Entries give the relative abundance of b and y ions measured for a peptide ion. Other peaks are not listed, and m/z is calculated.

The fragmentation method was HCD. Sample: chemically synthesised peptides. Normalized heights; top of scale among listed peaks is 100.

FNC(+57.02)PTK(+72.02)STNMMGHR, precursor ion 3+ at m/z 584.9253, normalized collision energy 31
Mz:175.119, rel:74, label:y1;
Mz:185.103, rel:6, label:y3^2+;
Mz:250.624, rel:7, label:y4^2+;
Mz:262.119, rel:100, label:b2;
Mz:312.178, rel:19, label:y2;
Mz:316.144, rel:15, label:y5^2+;
Mz:369.199, rel:47, label:y3;
Mz:410.687, rel:6, label:b6^2+;
Mz:467.205, rel:15, label:y8^2+;
Mz:500.240, rel:65, label:y4;
Mz:617.787, rel:29, label:y10^2+;
Mz:620.250, rel:2, label:b5;
Mz:631.280, rel:35, label:y5;
Mz:666.313, rel:98, label:y11^2+;
Mz:745.323, rel:52, label:y6;
Mz:803.350, rel:2, label:y13^2+;
Mz:820.366, rel:7, label:b6;
Mz:846.371, rel:56, label:y7;
Mz:907.398, rel:2, label:b7;
Mz:933.403, rel:54, label:y8;
Mz:1133.519, rel:18, label:y9;
Mz:1234.567, rel:14, label:y10;
Mz:1331.620, rel:4, label:y11

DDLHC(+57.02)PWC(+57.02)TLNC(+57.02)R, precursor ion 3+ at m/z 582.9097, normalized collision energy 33
Mz:175.119, rel:39, label:y1;
Mz:231.061, rel:7, label:b2;
Mz:281.642, rel:3, label:y4^2+;
Mz:335.150, rel:10, label:y2;
Mz:412.181, rel:3, label:y6^2+;
Mz:449.193, rel:78, label:y3;
Mz:462.687, rel:10, label:b7^2+;
Mz:481.204, rel:19, label:b4;
Mz:542.702, rel:4, label:b8^2+;
Mz:562.277, rel:63, label:y4;
Mz:641.235, rel:46, label:b5;
Mz:663.324, rel:100, label:y5;
Mz:738.288, rel:11, label:b6;
Mz:823.355, rel:67, label:y6;
Mz:924.367, rel:12, label:b7;
Mz:1009.434, rel:3, label:y7;
Mz:1106.487, rel:4, label:y8

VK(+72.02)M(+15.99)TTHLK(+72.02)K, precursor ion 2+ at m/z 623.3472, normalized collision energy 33
Mz:147.113, rel:25, label:y1;
Mz:300.192, rel:96, label:b2;
Mz:347.229, rel:39, label:y2;
Mz:460.313, rel:17, label:y3;
Mz:573.813, rel:63, label:y8^2+;
Mz:597.372, rel:30, label:y4;
Mz:698.420, rel:29, label:y5;
Mz:799.467, rel:45, label:y6;
Mz:899.466, rel:17, label:b7;
Mz:946.503, rel:100, label:y7

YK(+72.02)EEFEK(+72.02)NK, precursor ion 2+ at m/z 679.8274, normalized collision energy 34
Mz:147.113, rel:13, label:y1;
Mz:261.156, rel:27, label:y2;
Mz:364.187, rel:40, label:b2;
Mz:461.272, rel:39, label:y3;
Mz:493.229, rel:16, label:b3;
Mz:590.314, rel:18, label:y4;
Mz:598.296, rel:7, label:y8^2+;
Mz:622.272, rel:4, label:b4;
Mz:737.383, rel:31, label:y5;
Mz:769.340, rel:1, label:b5;
Mz:866.425, rel:37, label:y6;
Mz:898.383, rel:1, label:b6;
Mz:995.468, rel:100, label:y7;
Mz:1195.584, rel:19, label:y8

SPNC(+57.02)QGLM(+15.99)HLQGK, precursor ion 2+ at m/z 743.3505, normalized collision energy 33
Mz:147.113, rel:34, label:y1;
Mz:185.092, rel:68, label:b2;
Mz:204.134, rel:100, label:y2;
Mz:299.135, rel:26, label:b3;
Mz:332.193, rel:87, label:y3;
Mz:445.277, rel:61, label:y4;
Mz:582.336, rel:61, label:y5;
Mz:644.246, rel:21, label:b6;
Mz:670.298, rel:14, label:b12^2+;
Mz:729.371, rel:42, label:y6;
Mz:842.455, rel:20, label:y7;
Mz:899.477, rel:90, label:y8;
Mz:1027.535, rel:21, label:y9;
Mz:1339.588, rel:14, label:b12

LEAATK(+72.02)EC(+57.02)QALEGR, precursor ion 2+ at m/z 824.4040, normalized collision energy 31
Mz:175.119, rel:15, label:y1;
Mz:232.140, rel:77, label:y2;
Mz:243.134, rel:100, label:b2;
Mz:314.171, rel:72, label:b3;
Mz:361.183, rel:40, label:y3;
Mz:385.208, rel:14, label:b4;
Mz:408.211, rel:2, label:b7^2+;
Mz:474.267, rel:33, label:y4;
Mz:481.722, rel:1, label:y8^2+;
Mz:486.256, rel:5, label:b5;
Mz:545.304, rel:35, label:y5;
Mz:581.780, rel:2, label:y9^2+;
Mz:673.363, rel:12, label:y6;
Mz:686.372, rel:2, label:b6;
Mz:737.348, rel:1, label:b13^2+;
Mz:815.415, rel:6, label:b7;
Mz:1103.504, rel:1, label:b9;
Mz:1416.667, rel:2, label:b12

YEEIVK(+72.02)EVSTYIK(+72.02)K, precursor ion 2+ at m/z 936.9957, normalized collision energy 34
Mz:147.113, rel:10, label:y1;
Mz:293.113, rel:94, label:b2;
Mz:347.229, rel:68, label:y2;
Mz:422.156, rel:100, label:b3;
Mz:460.313, rel:23, label:y3;
Mz:535.240, rel:21, label:b4;
Mz:620.345, rel:2, label:y9^2+;
Mz:623.376, rel:19, label:y4;
Mz:634.308, rel:5, label:b5;
Mz:724.424, rel:13, label:y5;
Mz:726.421, rel:1, label:y11^2+;
Mz:811.456, rel:35, label:y6;
Mz:834.424, rel:3, label:b6;
Mz:910.524, rel:27, label:y7;
Mz:963.467, rel:3, label:b7;
Mz:1039.567, rel:34, label:y8;
Mz:1062.535, rel:3, label:b8;
Mz:1239.683, rel:46, label:y9;
Mz:1338.751, rel:30, label:y10;
Mz:1451.836, rel:6, label:y11;
Mz:1580.878, rel:3, label:y12

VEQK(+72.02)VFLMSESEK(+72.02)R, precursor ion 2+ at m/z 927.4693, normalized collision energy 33
Mz:175.119, rel:24, label:y1;
Mz:229.118, rel:13, label:b2;
Mz:357.177, rel:17, label:b3;
Mz:375.235, rel:10, label:y2;
Mz:504.278, rel:3, label:y3;
Mz:557.293, rel:24, label:b4;
Mz:591.310, rel:15, label:y4;
Mz:656.361, rel:5, label:b5;
Mz:720.352, rel:5, label:y5;
Mz:803.430, rel:4, label:b6;
Mz:807.384, rel:37, label:y6;
Mz:938.425, rel:46, label:y7;
Mz:1051.509, rel:45, label:y8;
Mz:1198.577, rel:100, label:y9;
Mz:1297.646, rel:44, label:y10;
Mz:1497.762, rel:13, label:y11

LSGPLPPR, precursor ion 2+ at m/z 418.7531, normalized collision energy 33
Mz:175.119, rel:98, label:y1;
Mz:201.123, rel:16, label:b2;
Mz:258.145, rel:3, label:b3;
Mz:272.172, rel:9, label:y2;
Mz:290.184, rel:11, label:y5^2+;
Mz:318.695, rel:2, label:y6^2+;
Mz:355.198, rel:3, label:b4;
Mz:369.224, rel:100, label:y3;
Mz:482.309, rel:22, label:y4;
Mz:579.361, rel:22, label:y5;
Mz:636.383, rel:54, label:y6;
Mz:723.415, rel:62, label:y7

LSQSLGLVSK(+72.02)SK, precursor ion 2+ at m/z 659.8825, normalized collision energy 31
Mz:147.113, rel:18, label:y1;
Mz:201.123, rel:25, label:b2;
Mz:234.145, rel:19, label:y2;
Mz:329.182, rel:13, label:b3;
Mz:416.214, rel:23, label:b4;
Mz:434.261, rel:14, label:y3;
Mz:452.279, rel:5, label:y8^2+;
Mz:521.293, rel:47, label:y4;
Mz:529.298, rel:5, label:b5;
Mz:586.320, rel:5, label:b6;
Mz:620.361, rel:45, label:y5;
Mz:699.404, rel:2, label:b7;
Mz:733.445, rel:19, label:y6;
Mz:790.467, rel:100, label:y7;
Mz:903.551, rel:21, label:y8;
Mz:990.583, rel:56, label:y9;
Mz:1085.620, rel:1, label:b10;
Mz:1118.642, rel:2, label:y10;
Mz:1205.674, rel:11, label:y11

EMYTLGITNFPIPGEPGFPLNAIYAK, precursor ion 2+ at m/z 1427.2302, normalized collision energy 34
Mz:147.113, rel:14, label:y1;
Mz:218.150, rel:16, label:y2;
Mz:261.090, rel:20, label:b2;
Mz:381.213, rel:51, label:y3;
Mz:424.154, rel:12, label:b3;
Mz:494.297, rel:10, label:y4;
Mz:525.201, rel:10, label:b4;
Mz:565.334, rel:18, label:y5;
Mz:679.377, rel:21, label:y6;
Mz:695.307, rel:21, label:b6;
Mz:808.391, rel:12, label:b7;
Mz:889.514, rel:100, label:y8;
Mz:1190.657, rel:98, label:y11;
Mz:1473.774, rel:88, label:y14;
Mz:1683.911, rel:20, label:y16